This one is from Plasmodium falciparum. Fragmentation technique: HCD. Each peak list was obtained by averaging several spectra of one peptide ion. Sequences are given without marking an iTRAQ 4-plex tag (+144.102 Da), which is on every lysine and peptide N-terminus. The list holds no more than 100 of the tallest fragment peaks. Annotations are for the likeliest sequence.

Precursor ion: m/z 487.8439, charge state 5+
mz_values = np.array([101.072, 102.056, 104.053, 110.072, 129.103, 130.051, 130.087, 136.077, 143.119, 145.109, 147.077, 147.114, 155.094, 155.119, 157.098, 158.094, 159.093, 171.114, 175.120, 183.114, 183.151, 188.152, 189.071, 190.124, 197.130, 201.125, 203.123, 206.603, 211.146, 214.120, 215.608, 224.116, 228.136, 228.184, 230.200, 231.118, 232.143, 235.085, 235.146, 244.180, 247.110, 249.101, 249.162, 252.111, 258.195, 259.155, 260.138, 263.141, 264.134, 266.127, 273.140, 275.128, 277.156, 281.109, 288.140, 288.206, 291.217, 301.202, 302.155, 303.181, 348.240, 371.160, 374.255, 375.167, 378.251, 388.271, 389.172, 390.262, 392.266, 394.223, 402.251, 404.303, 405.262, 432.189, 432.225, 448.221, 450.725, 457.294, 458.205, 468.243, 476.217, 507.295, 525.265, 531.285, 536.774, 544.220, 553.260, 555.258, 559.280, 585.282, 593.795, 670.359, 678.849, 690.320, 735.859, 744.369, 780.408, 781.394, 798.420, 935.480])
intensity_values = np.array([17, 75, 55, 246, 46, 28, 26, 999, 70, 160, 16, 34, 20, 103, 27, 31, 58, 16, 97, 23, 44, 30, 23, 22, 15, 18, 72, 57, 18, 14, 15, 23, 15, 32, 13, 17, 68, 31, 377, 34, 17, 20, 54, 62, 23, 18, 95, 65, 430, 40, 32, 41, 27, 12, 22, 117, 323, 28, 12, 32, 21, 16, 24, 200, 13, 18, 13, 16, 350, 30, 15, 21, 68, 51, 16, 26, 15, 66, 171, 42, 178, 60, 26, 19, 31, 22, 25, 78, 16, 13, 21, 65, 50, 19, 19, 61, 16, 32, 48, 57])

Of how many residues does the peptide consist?
18 residues.

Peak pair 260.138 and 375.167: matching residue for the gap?
Spacing 115.029 -> aspartate (D), residue mass 115.027.

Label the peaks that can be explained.
ion	m/z
y_1+ +K	291.217
y_2+ +T	392.266
y_3+ +D	507.295
y_4+ +Y	670.359
y_5+ +Q	798.420
y_6+ +H	935.480
y_6++	468.243
y_7++ +H	536.774
y_8++ +N	593.795
y_10++ +GI	678.849
y_11++ +M	744.369
b_1+ +D	260.138
b_2+ +D	375.167
b_3+ +T	476.217
y_2-H2O+	374.255
y_5-H2O+	780.408
y_5-NH3+	781.394
y_8-NH3++	585.282
y_11-NH3++	735.859
b_3-H2O+	458.205
b_4-H2O+	555.258
a_1+	232.143
a_3+	448.221
int(GI-CO)	143.119
int(GI)	171.114
int(PI-CO)	183.151
int(MG)	189.071
int(VM-CO)	203.123
int(PI)	211.146
int(NH-CO)	224.116
int(IN)	228.136
int(VM)	231.118
int(YV-CO)	235.146
int(IY-CO)	249.162
int(NH)	252.111
int(YV)	263.141
int(HQ)	266.127
int(HH)	275.128
int(IY)	277.156
int(VMG)	288.140
int(MGI)	302.155
int(NHH)	389.172
int(HQYD)	544.220
imm. Q	101.072
imm. M	104.053
imm. H	110.072
imm. Y	136.077
whole tag	145.109

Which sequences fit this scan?
DDTPIYVMGINHHQYDTK
Confidence: near certain
Alternatives: n/a

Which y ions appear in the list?
y1, y2, y3, y4, y5, y6, y7, y8, y10 and y11.

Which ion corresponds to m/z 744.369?
The peak at m/z 744.369 belongs to y_11++, i.e. the last 11 residues (MGINHHQYDTK), charge 2+.

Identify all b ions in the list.
b1, b2 and b3.